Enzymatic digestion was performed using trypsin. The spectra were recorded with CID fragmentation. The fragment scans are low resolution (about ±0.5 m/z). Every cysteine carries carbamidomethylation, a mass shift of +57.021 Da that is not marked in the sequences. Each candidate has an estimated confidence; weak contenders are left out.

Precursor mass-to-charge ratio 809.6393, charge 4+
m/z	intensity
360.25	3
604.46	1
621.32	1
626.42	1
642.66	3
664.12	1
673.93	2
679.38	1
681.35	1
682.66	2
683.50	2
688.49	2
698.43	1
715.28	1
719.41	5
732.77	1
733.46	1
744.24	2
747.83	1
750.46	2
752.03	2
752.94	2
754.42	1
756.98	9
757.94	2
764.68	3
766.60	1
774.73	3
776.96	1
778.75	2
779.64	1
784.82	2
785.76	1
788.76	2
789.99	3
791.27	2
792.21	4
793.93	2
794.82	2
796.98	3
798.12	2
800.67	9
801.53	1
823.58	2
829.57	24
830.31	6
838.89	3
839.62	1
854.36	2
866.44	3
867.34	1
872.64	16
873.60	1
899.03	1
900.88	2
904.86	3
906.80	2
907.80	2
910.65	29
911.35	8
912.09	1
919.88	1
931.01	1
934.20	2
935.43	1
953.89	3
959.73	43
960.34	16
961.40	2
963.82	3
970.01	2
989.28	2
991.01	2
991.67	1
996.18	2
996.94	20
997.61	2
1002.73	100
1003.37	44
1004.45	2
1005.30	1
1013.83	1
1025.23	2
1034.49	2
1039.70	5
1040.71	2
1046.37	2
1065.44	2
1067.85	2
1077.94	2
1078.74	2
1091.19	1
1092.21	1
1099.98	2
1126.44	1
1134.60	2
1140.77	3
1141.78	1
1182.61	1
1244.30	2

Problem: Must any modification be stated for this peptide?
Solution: Yes. Modification entry: a heavy SILAC label on K13, a heavy SILAC label on K17 and a heavy SILAC label on K28.

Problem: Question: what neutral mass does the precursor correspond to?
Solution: By the relation M = (m/z − 1.00728) × 4, M is 3234.528 Da.

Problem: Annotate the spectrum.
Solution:
* 360.25 = b3
* 750.46 = b6
* 756.98 = y20+++
* 774.73 = y14++
* 800.67 = y21+++
* 829.57 = y22+++
* 838.89 = y15++
* 872.64 = y23+++
* 910.65 = y24+++
* 959.73 = y25+++
* 963.82 = y17++
* 996.94 = y26-NH3+++ or y26-H2O+++
* 1002.73 = y26+++

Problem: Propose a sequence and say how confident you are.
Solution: TEEFNESMINDIK[Label:13C(6)15N(2)]EGDK[Label:13C(6)15N(2)]VTGEVQQVEDK[Label:13C(6)15N(2)] (99%)

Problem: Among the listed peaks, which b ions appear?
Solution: b3 and b6.